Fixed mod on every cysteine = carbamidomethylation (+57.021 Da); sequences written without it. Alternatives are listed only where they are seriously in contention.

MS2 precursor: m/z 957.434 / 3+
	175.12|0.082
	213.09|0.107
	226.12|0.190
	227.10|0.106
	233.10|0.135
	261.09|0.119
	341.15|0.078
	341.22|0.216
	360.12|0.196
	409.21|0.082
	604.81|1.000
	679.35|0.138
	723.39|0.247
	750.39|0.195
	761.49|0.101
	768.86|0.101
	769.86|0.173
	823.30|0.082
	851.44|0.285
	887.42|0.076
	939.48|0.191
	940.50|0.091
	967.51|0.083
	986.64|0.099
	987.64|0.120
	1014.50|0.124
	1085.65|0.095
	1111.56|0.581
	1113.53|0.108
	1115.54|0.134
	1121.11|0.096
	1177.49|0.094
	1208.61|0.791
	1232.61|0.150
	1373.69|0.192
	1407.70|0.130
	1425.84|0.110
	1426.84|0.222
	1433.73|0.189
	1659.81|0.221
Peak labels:
mz,ion
604.81,y(11)^2+
1208.61,y(11)
1111.56,y(10)
851.44,y(8)
1659.81,y(15)
360.12,internal PDM(ox)
750.39,y(7)
226.12,internal PQ
1433.73,y(13)
679.35,y(6)
233.10,a(2)
1014.50,y(9)
261.09,b(2)
213.09,internal PD
227.10,internal EP
175.12,y(1)
First choice: MEPDM(ox)YWNKPEPQPPYTAASAQFR
Reliability: fairly confident
Modifications: oxidation on M5
Elemental formula: C129H184N32O39S2
Theoretical neutral mass: 2869.2840 Da
Explained intensity: 59%
Backbone bonds with an ion: 10 of 23
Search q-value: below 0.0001
From protein: Bestrophin-1 (BEST1, O76090)
Position in protein: 332-355
Taxon: Homo sapiens
Order not shown by the fragments: M1-E2, P3-K9, P10-E11, P12-Q13, A19-F23

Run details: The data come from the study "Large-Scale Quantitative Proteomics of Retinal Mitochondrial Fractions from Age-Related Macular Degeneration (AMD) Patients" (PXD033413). The sample was prepared from Homo sapiens. Sample details: material: retinal pigment epithelium, organelle-enriched fraction; clinical group: no AMD (Minnesota Grading System stage 1). Digested with trypsin. The peptides were measured on Orbitrap Fusion Lumos.